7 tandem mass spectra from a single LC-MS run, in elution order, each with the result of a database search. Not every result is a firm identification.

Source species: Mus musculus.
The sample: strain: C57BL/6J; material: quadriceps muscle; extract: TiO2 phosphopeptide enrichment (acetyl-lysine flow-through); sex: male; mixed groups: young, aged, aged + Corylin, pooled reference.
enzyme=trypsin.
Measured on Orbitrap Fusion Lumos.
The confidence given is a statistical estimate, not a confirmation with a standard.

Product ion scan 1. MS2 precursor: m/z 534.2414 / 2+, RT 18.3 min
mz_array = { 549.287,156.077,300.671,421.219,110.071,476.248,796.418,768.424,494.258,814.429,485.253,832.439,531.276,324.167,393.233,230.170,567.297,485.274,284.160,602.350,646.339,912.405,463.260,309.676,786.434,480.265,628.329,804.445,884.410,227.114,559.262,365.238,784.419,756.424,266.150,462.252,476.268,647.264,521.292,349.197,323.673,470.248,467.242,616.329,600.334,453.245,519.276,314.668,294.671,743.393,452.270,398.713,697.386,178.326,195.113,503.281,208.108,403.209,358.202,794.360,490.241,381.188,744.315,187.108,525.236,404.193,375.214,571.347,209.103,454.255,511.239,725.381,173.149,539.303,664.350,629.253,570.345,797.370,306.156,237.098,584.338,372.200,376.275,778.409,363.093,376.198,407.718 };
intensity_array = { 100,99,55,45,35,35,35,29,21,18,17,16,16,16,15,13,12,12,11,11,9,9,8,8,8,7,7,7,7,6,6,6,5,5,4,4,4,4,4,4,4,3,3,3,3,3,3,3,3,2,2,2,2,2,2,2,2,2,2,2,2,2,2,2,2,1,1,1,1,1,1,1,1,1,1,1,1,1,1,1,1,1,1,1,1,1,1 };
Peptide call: [+229.1629]-YSS[+79.9663]PPAH
Posterior probability: 99%
Annotated peaks: immonium H at 110.071, y1 at 156.077, internal-PP at 195.113, y2-H2O at 209.103, y2 at 227.114, tag ion at 230.170, internal-PPA at 266.150, y3-H2O at 306.156, y3 at 324.167, a1 at 365.238, b1 at 393.233, y4-H2O at 403.209, y4 at 421.219, a2 at 452.270, b2-H2O at 462.252, b2 at 480.265, precursor-H3PO4++ at 485.253, y5-H3PO4 at 490.241, precursor-H2O++ at 525.236, b3-H3PO4 at 549.287, b3-H2O at 629.253, b4-H3PO4 at 646.339, b3 at 647.264, b5-H3PO4 at 743.393, b4 at 744.315, b6-H3PO4 at 814.429, a6 at 884.410, b6 at 912.405

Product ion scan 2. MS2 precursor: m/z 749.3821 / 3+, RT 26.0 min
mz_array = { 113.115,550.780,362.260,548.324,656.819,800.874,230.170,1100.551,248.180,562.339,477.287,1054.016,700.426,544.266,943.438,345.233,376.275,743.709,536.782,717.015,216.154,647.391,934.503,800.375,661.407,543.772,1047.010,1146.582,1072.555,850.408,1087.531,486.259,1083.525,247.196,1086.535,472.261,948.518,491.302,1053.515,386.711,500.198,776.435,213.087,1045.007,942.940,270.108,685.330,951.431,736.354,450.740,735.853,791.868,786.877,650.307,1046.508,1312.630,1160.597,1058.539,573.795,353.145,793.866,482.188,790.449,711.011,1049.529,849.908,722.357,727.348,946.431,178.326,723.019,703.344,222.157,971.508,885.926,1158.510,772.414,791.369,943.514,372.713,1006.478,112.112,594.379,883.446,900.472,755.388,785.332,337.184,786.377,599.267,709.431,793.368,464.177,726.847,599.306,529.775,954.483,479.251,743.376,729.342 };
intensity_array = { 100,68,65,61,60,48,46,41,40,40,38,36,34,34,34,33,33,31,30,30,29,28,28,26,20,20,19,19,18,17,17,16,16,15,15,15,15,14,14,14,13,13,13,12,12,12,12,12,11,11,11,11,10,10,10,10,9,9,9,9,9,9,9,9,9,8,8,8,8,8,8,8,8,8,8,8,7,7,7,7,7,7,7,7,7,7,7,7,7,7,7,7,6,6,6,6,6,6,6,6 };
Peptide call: [+229.1629]-QREEQAEPDGTEVGDK[+229.1629]
Posterior probability: 75%
Next best: another sequence or form 25%
Annotated peaks: tag ion at 230.170, internal-PDG at 270.108, y1 at 376.275, b4++ at 386.711, b5++ at 450.740, b6++ at 486.259, y2 at 491.302, internal-PDGTE at 500.198, y3 at 548.324, b7++ at 550.780, y9++ at 573.795, internal-PDGTEV at 599.267, b8++ at 599.306, y4 at 647.391, b9++ at 656.819, b10++ at 685.330, b11-H2O++ at 726.847, b11-H2O++ M+1 at 727.348, b11++ at 735.853, b11++ M+1 at 736.354, precursor-H2O+++ at 743.376, precursor-NH3+++ at 743.709, b4-NH3 at 755.388, b4 at 772.414, y5 at 776.435, b12-H2O++ at 791.369, b12-NH3++ at 791.868, y13-NH3++ at 793.866, b12++ at 800.375, b12++ M+1 at 800.874, b13++ at 849.908, b13++ M+1 at 850.408, b5-NH3 at 883.446, b5 at 900.472, y7 at 934.503, a6 at 943.514, b6-NH3 at 954.483, b6 at 971.508, y8 at 1049.529, a7 at 1072.555, b7-NH3 at 1083.525, b7 at 1100.551, y9 at 1146.582, b9 at 1312.630

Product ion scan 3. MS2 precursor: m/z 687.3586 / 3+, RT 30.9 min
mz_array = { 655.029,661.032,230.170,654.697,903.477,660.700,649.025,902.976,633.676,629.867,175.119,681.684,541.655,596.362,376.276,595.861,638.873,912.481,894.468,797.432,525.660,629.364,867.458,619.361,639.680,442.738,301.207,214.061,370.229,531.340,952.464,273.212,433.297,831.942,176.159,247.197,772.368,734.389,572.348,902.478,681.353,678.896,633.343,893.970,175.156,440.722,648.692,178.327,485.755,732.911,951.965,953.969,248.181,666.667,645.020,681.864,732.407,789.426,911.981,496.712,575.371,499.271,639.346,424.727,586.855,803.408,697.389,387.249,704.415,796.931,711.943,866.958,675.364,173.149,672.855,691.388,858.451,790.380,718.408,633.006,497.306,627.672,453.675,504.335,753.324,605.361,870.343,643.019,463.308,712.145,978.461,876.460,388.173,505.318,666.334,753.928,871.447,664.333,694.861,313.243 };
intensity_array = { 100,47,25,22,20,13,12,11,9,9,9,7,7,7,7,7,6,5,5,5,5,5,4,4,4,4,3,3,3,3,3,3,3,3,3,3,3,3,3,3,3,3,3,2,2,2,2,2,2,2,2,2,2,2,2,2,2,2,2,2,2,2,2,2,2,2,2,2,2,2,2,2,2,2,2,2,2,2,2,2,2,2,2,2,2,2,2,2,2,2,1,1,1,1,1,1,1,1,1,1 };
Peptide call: [+229.1629]-AS[+79.9663]EASDEK[+229.1629]EAAGK[+229.1629]
Posterior probability: 95%
Annotated peaks: tag ion at 230.170, a1 at 273.212, b1 at 301.207, b2-H3PO4 at 370.229, y1 at 376.276, y2 at 433.297, b3-H3PO4 at 499.271, y3 at 504.335, y6++ at 531.340, y4 at 575.371, y7-H2O++ at 586.855, y7++ at 595.861, y7++ M+1 at 596.362, precursor-H3PO4+++ at 654.697, precursor-H2O+++ at 681.353, precursor-NH3+++ at 681.684, y5 at 704.415, y10++ at 732.407, y10++ M+1 at 732.911, b6-H3PO4 at 772.368, y11++ at 796.931, b6 at 870.343

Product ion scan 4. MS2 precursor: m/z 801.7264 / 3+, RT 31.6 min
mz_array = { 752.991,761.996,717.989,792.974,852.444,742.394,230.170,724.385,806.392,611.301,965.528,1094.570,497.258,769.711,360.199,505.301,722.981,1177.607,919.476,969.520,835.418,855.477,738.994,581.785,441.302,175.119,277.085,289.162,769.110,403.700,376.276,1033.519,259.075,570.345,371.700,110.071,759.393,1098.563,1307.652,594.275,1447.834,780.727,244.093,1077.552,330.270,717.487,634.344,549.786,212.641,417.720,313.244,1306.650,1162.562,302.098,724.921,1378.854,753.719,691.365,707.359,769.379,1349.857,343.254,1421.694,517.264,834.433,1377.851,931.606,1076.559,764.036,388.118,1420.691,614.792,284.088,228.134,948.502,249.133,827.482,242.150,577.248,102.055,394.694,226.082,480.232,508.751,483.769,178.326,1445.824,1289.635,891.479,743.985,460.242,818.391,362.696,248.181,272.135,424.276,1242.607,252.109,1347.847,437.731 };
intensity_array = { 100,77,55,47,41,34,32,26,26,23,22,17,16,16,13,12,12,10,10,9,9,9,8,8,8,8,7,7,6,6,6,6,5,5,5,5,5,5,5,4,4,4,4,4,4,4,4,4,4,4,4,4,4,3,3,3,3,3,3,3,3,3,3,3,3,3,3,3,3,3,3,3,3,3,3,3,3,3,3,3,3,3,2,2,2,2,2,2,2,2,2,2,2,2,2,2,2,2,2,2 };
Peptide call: K[+229.1629]M[+15.9949]EGDLNEMEIQLNHSNR
Posterior probability: 80%
Next best: another sequence or form 20%
Annotated peaks: immonium E at 102.055, immonium H at 110.071, y1 at 175.119, tag ion at 230.170, y2-NH3 at 272.135, y2 at 289.162, a1 at 330.270, b5-H2O++ at 394.694, b5++ at 403.700, b2-CH4SO at 441.302, b6++ at 460.242, b2 at 505.301, b7-NH3++ at 508.751, b7++ at 517.264, b3-CH4SO at 570.345, b8++ at 581.785, b3 at 634.344, b4 at 691.365, b5-CH4SO at 742.394, b5 at 806.392, b6-CH4SO at 855.477, a6 at 891.479, b6 at 919.476, b7-CH4SO at 969.520, b7 at 1033.519, b8-CH4SO at 1098.563, b8 at 1162.562

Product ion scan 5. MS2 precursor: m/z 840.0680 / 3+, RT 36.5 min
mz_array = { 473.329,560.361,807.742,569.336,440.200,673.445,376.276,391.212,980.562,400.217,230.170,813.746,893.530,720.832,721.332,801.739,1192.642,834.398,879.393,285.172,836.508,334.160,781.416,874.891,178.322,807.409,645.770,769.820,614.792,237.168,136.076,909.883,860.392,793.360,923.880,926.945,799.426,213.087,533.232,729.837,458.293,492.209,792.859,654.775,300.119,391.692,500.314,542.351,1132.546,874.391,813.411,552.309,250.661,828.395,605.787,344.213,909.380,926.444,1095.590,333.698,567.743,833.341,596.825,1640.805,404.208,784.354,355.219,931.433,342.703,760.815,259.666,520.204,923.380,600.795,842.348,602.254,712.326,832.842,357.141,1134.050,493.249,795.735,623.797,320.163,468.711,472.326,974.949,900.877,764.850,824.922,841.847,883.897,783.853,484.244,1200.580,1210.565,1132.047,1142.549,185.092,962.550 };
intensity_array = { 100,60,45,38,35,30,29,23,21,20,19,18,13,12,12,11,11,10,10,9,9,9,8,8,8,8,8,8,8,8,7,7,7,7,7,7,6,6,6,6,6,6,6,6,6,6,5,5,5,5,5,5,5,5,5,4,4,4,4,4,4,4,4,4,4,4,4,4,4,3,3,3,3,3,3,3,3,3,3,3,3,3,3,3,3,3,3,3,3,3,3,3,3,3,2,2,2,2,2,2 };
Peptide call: [+229.1629]-NRSPN[+0.9840]GES[+79.9663]SSPDSGYLSPK[+229.1629]
Posterior probability: 90%
Annotated peaks: immonium Y at 136.076, internal-SP at 185.092, internal-PN[+0.9840] at 213.087, tag ion at 230.170, y2++ at 237.168, b2++ at 250.661, b3-H2O++ at 285.172, internal-SPN[+0.9840] at 300.119, b4-H2O++ at 333.698, b4++ at 342.703, b1 at 344.213, internal-SPN[+0.9840]G at 357.141, y1 at 376.276, b5-H2O++ at 391.212, b5++ at 400.217, y2 at 473.329, b7-H2O++ at 484.244, b7++ at 493.249, b2 at 500.314, internal-PDSGY at 520.204, y3-H2O at 542.351, y3 at 560.361, b8-H2O++ at 567.743, b3-H2O at 569.336, y9++ at 596.825, b10-H3PO4++ at 614.792, b10-H2O++ at 654.775, y4 at 673.445, b12-H3PO4++ at 720.832, b12-H3PO4++ M+1 at 721.332, b12-H2O++ at 760.815, b12++ at 769.820, b5-H2O at 781.416, b14-H3PO4++ at 792.859, b14-H3PO4++ M+1 at 793.360, b5 at 799.426, precursor-H3PO4+++ at 807.409, b14-H2O++ at 832.842, b14-NH3++ at 833.341, precursor-NH3+++ at 834.398, y5 at 836.508, b14++ at 841.847, b14++ M+1 at 842.348, y14++ at 860.392, b15-H3PO4++ at 874.391, b15-H3PO4++ M+1 at 874.891, y6 at 893.530, y15-NH3++ at 909.380, y15-NH3++ M+1 at 909.883, b15++ at 923.380, b15++ M+1 at 923.880, y7-H2O at 962.550, y7 at 980.562, y8 at 1095.590, y9 at 1192.642

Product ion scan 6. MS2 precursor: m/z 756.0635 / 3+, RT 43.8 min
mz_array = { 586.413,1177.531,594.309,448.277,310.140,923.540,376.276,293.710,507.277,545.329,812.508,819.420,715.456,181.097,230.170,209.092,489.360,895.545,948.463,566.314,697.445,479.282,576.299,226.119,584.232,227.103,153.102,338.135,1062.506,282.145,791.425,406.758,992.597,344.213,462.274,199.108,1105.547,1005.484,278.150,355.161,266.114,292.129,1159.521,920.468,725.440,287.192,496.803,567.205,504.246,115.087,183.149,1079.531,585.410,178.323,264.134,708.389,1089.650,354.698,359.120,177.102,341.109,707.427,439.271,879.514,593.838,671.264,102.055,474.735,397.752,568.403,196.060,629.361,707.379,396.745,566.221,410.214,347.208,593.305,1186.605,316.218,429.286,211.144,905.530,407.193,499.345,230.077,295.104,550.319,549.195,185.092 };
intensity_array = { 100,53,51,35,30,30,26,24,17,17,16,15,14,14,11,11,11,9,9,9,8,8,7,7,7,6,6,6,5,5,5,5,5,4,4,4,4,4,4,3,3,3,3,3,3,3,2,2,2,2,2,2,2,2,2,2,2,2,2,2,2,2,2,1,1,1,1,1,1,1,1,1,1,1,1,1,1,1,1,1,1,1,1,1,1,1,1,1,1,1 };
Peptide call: [+229.1629]-GGYSPQEGGDPPT[-18.0106]PEPLK[+229.1629]
Posterior probability: 90%
Annotated peaks: immonium E at 102.055, internal-PT[-18.0106]-CO at 153.102, internal-PT[-18.0106] at 181.097, internal-PL-CO at 183.149, internal-SP at 185.092, internal-PE-CO at 199.108, internal-PE-H2O at 209.092, internal-PL at 211.144, internal-PQ at 226.119, internal-PE at 227.103, internal-GGD at 230.077, tag ion at 230.170, internal-PPT[-18.0106] at 278.150, b1 at 287.192, y3++ at 293.710, internal-DPP at 310.140, a2 at 316.218, b2 at 344.213, internal-PQE at 355.161, internal-EGGD at 359.120, y1 at 376.276, y5-H2O++ at 397.752, y5++ at 406.758, internal-PT[-18.0106]PE at 407.193, y6-H2O++ at 439.271, y6++ at 448.277, a3 at 479.282, y2 at 489.360, y7++ at 496.803, internal-PPT[-18.0106]PE at 504.246, b3 at 507.277, y8++ at 545.329, a4 at 566.314, y3-H2O at 568.403, b4-H2O at 576.299, internal-PQEGGD at 584.232, y3 at 586.413, y9-H2O++ at 593.838, b4 at 594.309, y4-H2O at 697.445, y4 at 715.456, a6 at 791.425, y5 at 812.508, b6 at 819.420, y6 at 895.545, a7 at 920.468, b7 at 948.463, y7 at 992.597, b8 at 1005.484, b9 at 1062.506, y8 at 1089.650, b10-H2O at 1159.521, b10 at 1177.531

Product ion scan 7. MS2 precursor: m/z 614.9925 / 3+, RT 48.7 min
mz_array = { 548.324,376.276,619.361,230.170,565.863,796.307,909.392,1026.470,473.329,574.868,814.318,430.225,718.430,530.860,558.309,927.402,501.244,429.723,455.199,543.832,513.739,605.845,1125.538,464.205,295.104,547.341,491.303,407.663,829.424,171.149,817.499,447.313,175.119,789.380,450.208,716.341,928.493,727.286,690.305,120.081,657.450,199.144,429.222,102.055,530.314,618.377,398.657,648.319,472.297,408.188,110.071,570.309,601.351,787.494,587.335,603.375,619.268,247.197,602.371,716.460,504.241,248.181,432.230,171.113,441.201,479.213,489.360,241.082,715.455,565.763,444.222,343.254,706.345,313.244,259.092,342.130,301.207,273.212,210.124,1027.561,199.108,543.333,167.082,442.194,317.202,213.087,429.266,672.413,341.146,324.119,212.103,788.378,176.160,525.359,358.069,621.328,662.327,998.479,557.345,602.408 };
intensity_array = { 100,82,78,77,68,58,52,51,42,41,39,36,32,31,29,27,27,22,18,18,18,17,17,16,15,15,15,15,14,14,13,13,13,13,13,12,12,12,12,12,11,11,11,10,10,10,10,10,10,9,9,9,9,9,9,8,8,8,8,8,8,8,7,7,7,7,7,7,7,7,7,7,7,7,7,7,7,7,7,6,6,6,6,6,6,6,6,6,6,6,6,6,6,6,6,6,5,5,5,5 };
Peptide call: [+229.1629]-T[+79.9663]SDNSIVVVAGN[+0.9840]K[+229.1629]
Posterior probability: 90%
Annotated peaks: tag ion at 230.170, y1 at 376.276, y2 at 491.303, y3-H2O at 530.314, y3 at 548.324, y4-H2O at 601.351, y4 at 619.361, b5-H3PO4 at 716.341, y5 at 718.430, b4 at 727.286, b5-H2O at 796.307, b5 at 814.318, y6 at 817.499, b6-H3PO4 at 829.424, b6-H2O at 909.392, b6 at 927.402, b7-H3PO4 at 928.493, a7 at 998.479, b7 at 1026.470, b8-H3PO4 at 1027.561, b8 at 1125.538